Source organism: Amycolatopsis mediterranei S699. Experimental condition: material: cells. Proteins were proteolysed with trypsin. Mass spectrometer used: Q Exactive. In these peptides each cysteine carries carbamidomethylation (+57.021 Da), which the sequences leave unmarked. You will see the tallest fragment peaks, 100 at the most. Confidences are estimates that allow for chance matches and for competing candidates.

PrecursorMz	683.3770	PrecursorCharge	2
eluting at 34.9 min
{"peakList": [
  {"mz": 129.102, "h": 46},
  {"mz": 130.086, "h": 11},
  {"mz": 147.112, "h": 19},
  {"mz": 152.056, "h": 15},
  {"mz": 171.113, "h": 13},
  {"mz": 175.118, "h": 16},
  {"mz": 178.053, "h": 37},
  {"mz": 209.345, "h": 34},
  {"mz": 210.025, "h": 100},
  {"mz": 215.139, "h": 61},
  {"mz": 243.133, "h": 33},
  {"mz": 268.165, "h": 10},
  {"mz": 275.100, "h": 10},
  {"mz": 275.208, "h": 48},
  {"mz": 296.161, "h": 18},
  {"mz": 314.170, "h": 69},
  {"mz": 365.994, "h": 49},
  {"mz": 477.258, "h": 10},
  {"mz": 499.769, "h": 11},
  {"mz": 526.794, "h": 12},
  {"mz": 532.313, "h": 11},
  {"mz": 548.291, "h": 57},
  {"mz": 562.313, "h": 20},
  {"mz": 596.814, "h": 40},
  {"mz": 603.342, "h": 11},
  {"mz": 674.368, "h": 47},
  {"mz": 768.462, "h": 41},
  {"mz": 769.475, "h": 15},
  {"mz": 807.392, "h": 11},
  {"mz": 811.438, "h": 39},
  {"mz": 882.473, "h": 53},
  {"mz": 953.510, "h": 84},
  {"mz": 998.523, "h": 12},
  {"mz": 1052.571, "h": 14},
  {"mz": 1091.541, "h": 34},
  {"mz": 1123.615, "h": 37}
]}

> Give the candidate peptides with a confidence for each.
ELAVAAAHAAADKK
P(correct): 98%

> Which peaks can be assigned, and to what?
y1-H2O	129.102
y1-NH3	130.086
y1	147.112
internal AV	171.113
a2	215.139
b2	243.133
y2	275.208
b3-H2O	296.161
b3	314.170
y10(2+)	477.258
y11(2+)	526.794
y5	532.313
y12(2+)	562.313
y6	603.342
precursor-H2O(2+)	674.368
y8	811.438
y9	882.473
y10	953.510
y11	1052.571
b12	1091.541
y12	1123.615

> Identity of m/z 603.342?
The signal at m/z 603.342 is annotated y6: the last 6 residues (AAADKK), charge 1+.